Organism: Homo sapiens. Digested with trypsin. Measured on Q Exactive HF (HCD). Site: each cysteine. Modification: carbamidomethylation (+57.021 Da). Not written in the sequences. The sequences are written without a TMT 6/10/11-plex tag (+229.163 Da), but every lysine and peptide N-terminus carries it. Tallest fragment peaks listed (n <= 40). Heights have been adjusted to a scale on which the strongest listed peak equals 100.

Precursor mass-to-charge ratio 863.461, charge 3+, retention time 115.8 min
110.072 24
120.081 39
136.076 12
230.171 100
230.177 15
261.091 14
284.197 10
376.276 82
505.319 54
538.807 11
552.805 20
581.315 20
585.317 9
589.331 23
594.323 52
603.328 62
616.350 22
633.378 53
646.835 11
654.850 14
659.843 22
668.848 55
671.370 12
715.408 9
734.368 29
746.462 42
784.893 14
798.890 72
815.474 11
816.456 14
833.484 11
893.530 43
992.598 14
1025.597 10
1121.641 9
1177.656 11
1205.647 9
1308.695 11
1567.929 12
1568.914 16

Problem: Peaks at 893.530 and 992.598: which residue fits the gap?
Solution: A difference of 99.068 is observed; it matches valine (V), residue mass 99.068.

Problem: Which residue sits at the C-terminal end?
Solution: K (lysine).

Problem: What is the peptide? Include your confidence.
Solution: RQAFTPSSTMMEVFLQEK
Conf.: 99%

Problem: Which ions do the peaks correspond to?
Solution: y1 = 376.276 | y2 = 505.319 | y3 = 633.378 | y4 = 746.462 | y5 = 893.530 | y6 = 992.598 | y7 = 1121.641 | b5 = 833.484 | b8 2+ = 552.805 | b9 = 1205.647 | b9 2+ = 603.328 | b10 2+ = 668.848 | b11 2+ = 734.368 | b12 2+ = 798.890 | y3-NH3 = 616.350 | b4-NH3 = 715.408 | b5-H2O = 815.474 | b5-NH3 = 816.456 | b9-H2O 2+ = 594.323 | b10-H2O 2+ = 659.843 | a9 = 1177.656 | internal-ME = 261.091 | imm. F = 120.081 | intact tag = 230.171

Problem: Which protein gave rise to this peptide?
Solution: Ubiquitin-associated protein 2-like (UBAP2L, Q14157), residues 421 to 438.

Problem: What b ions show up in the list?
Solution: b5, b8, b9, b10, b11 and b12.

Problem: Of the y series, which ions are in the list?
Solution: y1, y2, y3, y4, y5, y6 and y7.

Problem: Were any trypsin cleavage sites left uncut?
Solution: 1 left uncut: after R1.